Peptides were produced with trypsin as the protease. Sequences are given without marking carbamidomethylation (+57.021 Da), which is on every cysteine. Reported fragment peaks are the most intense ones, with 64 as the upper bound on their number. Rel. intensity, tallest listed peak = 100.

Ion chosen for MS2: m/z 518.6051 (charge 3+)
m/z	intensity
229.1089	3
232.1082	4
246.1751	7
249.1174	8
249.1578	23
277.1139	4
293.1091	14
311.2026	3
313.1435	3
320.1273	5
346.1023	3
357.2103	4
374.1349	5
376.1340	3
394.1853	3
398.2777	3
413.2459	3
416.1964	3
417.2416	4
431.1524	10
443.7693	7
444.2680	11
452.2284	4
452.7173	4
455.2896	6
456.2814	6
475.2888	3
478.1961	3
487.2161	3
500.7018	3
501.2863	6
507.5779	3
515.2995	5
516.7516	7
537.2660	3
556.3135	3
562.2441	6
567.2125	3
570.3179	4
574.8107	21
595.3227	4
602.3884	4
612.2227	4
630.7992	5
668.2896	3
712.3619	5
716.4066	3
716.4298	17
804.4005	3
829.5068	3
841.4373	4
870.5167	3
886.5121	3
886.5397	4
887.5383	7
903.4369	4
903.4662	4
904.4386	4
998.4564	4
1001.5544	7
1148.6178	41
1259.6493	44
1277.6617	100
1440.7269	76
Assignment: LYEFDGLNKVEVK
Certainty: 99%
Modifications: none
Elemental formula: C72H112N16O22
Calculated monoisotopic mass: 1552.8137 Da
Precursor neutral mass: 1552.793 Da
Order not fixed by the main ion series: K9-E11, V12-K13
Fragment assignments:
246.1751 → y2
249.1578 → a2
293.1091 → internal-YE
357.2103 → y3-H2O
413.2459 → internal-GLNK
443.7693 → y8^2+
456.2814 → y4-H2O
501.2863 → y9^2+
574.8107 → y10^2+
602.3884 → y5
668.2896 → b5
712.3619 → y12-NH3^2+
716.4298 → y6
829.5068 → y7
886.5397 → y8
1001.5544 → y9
1148.6178 → y10
1259.6493 → y11-H2O
1277.6617 → y11
1440.7269 → y12